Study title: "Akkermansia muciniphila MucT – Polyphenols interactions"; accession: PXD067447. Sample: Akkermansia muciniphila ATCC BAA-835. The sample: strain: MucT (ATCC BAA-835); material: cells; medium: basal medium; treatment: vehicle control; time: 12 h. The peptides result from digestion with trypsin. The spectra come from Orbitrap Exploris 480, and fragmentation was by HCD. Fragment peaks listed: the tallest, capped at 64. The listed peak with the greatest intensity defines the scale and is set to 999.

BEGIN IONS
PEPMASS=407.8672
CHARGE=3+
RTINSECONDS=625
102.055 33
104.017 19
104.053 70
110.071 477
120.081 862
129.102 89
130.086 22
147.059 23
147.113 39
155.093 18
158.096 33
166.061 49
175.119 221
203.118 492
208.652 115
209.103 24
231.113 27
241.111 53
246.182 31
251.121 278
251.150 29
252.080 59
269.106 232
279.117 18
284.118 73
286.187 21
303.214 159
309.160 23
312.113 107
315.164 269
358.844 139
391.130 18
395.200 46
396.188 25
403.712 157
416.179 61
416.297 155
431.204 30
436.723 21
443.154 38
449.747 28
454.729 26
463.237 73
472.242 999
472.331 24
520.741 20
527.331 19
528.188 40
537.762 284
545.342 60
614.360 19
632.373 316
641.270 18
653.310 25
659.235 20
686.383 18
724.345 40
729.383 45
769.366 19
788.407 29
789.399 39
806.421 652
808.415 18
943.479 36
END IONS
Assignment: FMHC[Propionamide]SELKR (prob. 0.90)
Mods: propionamide on C4
Elemental formula: C52H84N16O14S2
Intensity explained: 82%
Bonds covered: 8 of 8
Protein: UDP-N-acetylglucosamine 1-carboxyvinyltransferase (murA, B2UNJ3)
Organism: Akkermansia muciniphila
Precursor neutral mass: 1220.580 Da
Order not shown by the fragments: none
Annotated peaks:
* 102.055 = Imm-E
* 104.053 = Imm-M
* 110.071 = Imm-H
* 120.081 = Imm-F
* 175.119 = y1
* 208.652 = y3^2
* 241.111 = int. MH-CO
* 251.121 = a2
* 269.106 = int. MH
* 279.117 = b2
* 284.118 = int. HC[Propionamide]-CO
* 286.187 = y2-NH3
* 303.214 = y2
* 312.113 = int. HC[Propionamide]
* 315.164 = y7^3
* 358.844 = y8^3
* 391.130 = int. C[Propionamide]SE
* 395.200 = y6-NH3^2
* 403.712 = y6^2
* 416.179 = b3
* 416.297 = y3
* 443.154 = int. MHC[Propionamide]
* 463.237 = y7-H2O^2
* 472.242 = y7^2
* 527.331 = y4-H2O
* 528.188 = int. HC[Propionamide]SE
* 537.762 = y8^2
* 545.342 = y4
* 614.360 = y5-H2O
* 632.373 = y5
* 788.407 = y6-H2O
* 789.399 = y6-NH3
* 806.421 = y6
* 943.479 = y7